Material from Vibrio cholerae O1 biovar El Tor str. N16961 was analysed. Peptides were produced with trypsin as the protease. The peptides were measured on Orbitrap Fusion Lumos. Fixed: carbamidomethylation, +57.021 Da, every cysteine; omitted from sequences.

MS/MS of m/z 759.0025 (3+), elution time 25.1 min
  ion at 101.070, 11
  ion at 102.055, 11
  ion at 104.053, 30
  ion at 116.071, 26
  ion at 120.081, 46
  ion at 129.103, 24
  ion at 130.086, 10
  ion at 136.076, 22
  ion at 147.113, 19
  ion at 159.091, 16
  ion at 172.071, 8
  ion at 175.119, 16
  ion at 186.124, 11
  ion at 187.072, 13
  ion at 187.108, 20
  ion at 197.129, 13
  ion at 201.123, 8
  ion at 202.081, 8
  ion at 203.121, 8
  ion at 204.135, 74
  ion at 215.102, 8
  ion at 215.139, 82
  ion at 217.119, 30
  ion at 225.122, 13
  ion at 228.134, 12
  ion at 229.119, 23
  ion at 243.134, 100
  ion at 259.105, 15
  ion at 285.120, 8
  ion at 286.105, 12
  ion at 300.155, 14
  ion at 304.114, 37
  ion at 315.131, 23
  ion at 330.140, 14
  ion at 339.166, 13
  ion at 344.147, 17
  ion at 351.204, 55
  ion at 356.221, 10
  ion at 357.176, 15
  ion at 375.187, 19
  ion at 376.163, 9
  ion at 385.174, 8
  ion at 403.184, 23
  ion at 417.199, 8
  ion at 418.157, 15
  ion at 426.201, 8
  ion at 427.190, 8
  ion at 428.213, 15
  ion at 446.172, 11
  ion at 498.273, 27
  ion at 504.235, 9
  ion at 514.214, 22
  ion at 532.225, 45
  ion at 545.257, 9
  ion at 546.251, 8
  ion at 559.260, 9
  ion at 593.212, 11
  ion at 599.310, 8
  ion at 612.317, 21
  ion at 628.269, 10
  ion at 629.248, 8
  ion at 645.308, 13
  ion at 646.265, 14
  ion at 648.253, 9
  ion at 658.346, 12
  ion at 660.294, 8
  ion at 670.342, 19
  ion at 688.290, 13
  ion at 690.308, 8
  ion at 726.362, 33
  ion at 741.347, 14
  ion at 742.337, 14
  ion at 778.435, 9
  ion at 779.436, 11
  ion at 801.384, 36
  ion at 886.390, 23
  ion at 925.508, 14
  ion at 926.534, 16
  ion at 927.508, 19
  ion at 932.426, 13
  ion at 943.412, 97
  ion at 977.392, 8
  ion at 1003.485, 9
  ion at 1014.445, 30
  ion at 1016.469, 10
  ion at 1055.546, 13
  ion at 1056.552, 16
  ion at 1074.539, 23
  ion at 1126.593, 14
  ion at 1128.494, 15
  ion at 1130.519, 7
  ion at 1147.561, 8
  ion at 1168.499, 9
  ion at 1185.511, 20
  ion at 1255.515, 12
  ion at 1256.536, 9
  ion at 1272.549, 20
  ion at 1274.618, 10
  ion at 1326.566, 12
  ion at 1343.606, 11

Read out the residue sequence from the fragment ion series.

Precursor record: m/z 759.0025 | charge 3+ | neutral mass 2273.986 Da.

y-ion ladder, read starting at the C-terminus, from H2O plus a proton (19.018):
y1 147.113: +128.095 = K
y2 204.135: +57.022 = G
y3 351.204: +147.069 = F
y4 498.273: +147.069 = F
y5 612.317: +114.044 = N
y6 726.362: +114.045 = N
y7 886.390: +160.028 = C(+57.02)
y8 943.412: +57.022 = G
y9 1014.445: +71.033 = A
y10 1128.494: +114.049 = N
y11 1185.511: +57.017 = G
y12 1272.549: +87.038 = S
What is left from the last y ion to MH+: 1002.44 = unidentified residues

b fragments, read from the N-terminus, starting with one proton (1.007):
b2 243.134: +242.127 = a gap that could be E + L/I, or K + N
b3 356.221: +113.087 = L/I
b(n) 670.342: +314.121 = a gap that could be Q + W
b(n) 801.384: +131.042 = M
b(n) 932.426: +131.042 = M

Across the two ladders, b 932.426 to the complement of y 1272.549: 71.03 = A

That gives [242.127 Da]L[314.121 Da]MMASGNAGCNNFFGK; these steps do not settle the rest. Mass does not tell L from I, so L stands for either.

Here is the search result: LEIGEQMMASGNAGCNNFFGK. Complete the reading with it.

242.127 = LE (calculated 242.127)
314.121 = GEQ (calculated 314.123)
Total: 2273.987 Da calculated, 2273.986 Da from the precursor.

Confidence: 0.99
Fragment annotation: 147.113 is y1, 204.135 is y2, 351.204 is y3, 498.273 is y4, 612.317 is y5, 726.362 is y6, 886.390 is y7, 943.412 is y8, 1014.445 is y9, 1128.494 is y10, 1185.511 is y11, 1272.549 is y12, 243.134 is b2, 356.221 is b3, 670.342 is b6, 801.384 is b7, 932.426 is b8, 129.103 is y1-H2O, 130.086 is y1-NH3, 186.124 is y2-H2O, 187.108 is y2-NH3, 1168.499 is y11-NH3, 1255.515 is y12-NH3, 628.269 is y12-NH3++, 1326.566 is y13-NH3, 225.122 is b2-H2O, 215.139 is a2, 172.071 is int GN, 187.072 is int GE, 259.105 is int SGN, 300.155 is int EIG, 315.131 is int GEQ, 330.140 is int ASGN, 376.163 is int NNF, 428.213 is int IGEQ, 446.172 is int GEQM, 101.070 is imm(Q), 102.055 is imm(E), 104.053 is imm(M), 120.081 is imm(F)